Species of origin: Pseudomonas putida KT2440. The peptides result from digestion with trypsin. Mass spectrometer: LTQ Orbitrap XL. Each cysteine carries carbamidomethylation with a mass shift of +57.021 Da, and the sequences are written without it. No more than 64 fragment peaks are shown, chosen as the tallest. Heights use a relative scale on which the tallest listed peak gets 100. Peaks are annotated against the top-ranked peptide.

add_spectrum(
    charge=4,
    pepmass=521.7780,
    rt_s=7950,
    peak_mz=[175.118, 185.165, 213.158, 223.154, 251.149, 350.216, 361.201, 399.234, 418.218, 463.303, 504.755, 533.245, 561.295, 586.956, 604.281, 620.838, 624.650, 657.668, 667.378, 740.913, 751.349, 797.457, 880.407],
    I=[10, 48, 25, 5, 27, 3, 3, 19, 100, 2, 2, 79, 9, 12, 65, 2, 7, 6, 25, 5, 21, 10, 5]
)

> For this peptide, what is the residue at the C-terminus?
Arginine, symbol R.

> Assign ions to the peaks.
175.118: y1
185.165: a2
213.158: b2
223.154: b4-18(2+)
251.149: LH internal
350.216: VLH internal
361.201: y2
418.218: y3
463.303: b4
533.245: y4
586.956: y14(3+)
604.281: y5
624.650: y15(3+)
657.668: y16(3+)
667.378: b11(2+)
740.913: b12(2+)
751.349: y6
880.407: y7

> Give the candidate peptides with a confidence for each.
IVLHLKKDEQEFADGWR
Assignment confidence: 99%

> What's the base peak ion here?
The peak at m/z 418.218 is assigned to y3, which represents the last 3 residues (GWR), charge 1+.

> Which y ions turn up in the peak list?
y1, y2, y3, y4, y5, y6, y7, y14, y15 and y16.